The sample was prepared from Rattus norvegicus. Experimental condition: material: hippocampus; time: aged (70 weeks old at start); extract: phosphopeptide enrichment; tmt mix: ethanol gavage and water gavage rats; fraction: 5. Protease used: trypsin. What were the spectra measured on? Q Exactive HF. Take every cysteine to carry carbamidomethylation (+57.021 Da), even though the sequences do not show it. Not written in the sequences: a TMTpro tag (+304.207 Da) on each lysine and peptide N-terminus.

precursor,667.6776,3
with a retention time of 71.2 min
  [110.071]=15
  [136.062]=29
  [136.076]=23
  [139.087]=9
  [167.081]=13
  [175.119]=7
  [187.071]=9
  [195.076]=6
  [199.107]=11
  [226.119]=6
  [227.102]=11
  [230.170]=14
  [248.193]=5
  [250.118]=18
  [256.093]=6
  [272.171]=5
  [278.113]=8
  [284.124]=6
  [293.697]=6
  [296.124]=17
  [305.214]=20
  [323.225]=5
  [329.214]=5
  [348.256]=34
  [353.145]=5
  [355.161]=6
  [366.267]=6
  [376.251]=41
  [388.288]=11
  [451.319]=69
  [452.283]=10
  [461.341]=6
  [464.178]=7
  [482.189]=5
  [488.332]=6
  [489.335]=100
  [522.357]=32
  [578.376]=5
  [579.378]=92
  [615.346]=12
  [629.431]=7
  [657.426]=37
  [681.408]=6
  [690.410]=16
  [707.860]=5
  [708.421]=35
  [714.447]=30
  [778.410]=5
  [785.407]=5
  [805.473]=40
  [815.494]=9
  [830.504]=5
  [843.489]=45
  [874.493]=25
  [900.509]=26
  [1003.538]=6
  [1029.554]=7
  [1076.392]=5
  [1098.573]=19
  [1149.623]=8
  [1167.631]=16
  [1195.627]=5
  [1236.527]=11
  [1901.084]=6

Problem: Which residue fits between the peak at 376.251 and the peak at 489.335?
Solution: The observed gap, 113.084, agrees with the residue mass of leucine or isoleucine (L/I), 113.084.

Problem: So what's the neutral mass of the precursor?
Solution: 2000.011 Da, obtained as 3 × (m/z − 1.00728).

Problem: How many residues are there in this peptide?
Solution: Number of residues: 14.

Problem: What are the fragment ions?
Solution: 187.071 internal GE | 199.107 internal PE-CO | 226.119 internal PAG | 227.102 internal PE | 284.124 internal PEG | 305.214 cleaved tag | 348.256 a1 | 355.161 internal PAGE | 376.251 b1 | 451.319 y1 | 461.341 a2 | 489.335 b2 | 522.357 y2 | 579.378 y3 | 629.431 a4 | 657.426 b4 | 690.410 y4-H2O | 707.860 y12-H3PO4^2+ | 708.421 y4 | 714.447 b5 | 805.473 y5 | 815.494 a6 | 843.489 b6 | 874.493 y6-H3PO4 | 900.509 b7 | 1003.538 y7-H3PO4 | 1029.554 b8 | 1098.573 b9-H3PO4 | 1195.627 b10-H3PO4

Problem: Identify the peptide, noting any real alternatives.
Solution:
  ALPAGEGES[Phospho]PEGAK: 0.99

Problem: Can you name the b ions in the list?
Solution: b1, b2, b4, b5, b6, b7 and b8.

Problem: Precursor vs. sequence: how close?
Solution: The calculated m/z comes out at 667.6777, for an error of -0.2 ppm.

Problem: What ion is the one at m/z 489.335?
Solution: The ion b2 accounts for m/z 489.335: the first 2 residues (AL), charge 1+.